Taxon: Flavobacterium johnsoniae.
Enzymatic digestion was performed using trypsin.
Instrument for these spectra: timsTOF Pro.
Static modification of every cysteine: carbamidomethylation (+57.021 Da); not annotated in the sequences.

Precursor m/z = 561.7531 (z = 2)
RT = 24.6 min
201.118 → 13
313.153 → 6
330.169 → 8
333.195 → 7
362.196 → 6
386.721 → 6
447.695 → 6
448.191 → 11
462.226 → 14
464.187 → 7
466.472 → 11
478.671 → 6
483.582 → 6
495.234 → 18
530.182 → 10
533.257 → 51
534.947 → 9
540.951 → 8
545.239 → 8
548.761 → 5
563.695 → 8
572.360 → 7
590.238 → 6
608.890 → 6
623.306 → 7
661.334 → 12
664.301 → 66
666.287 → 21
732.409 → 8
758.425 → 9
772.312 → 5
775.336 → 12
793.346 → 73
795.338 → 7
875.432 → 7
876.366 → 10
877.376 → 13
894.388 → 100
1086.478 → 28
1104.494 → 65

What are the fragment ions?
b3 (330.169); y8++ (447.695); y4 (462.226); y9-H2O++ (495.234); y5 (533.257); b5 (590.238); y6 (664.301); b7-H2O (772.312); y7-H2O (775.336); y7 (793.346); y8-H2O (876.366); y8-NH3 (877.376); y8 (894.388)

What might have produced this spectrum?
DLTEMAEEGK
Certainty: almost certain, 99%
Competing matches: none

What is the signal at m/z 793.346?
m/z 793.346 is assigned as y7, that is, the last 7 residues (EMAEEGK), charge 1+.

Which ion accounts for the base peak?
m/z 894.388 is due to y8, that is, the last 8 residues (TEMAEEGK), charge 1+.

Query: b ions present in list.
b3 and b5.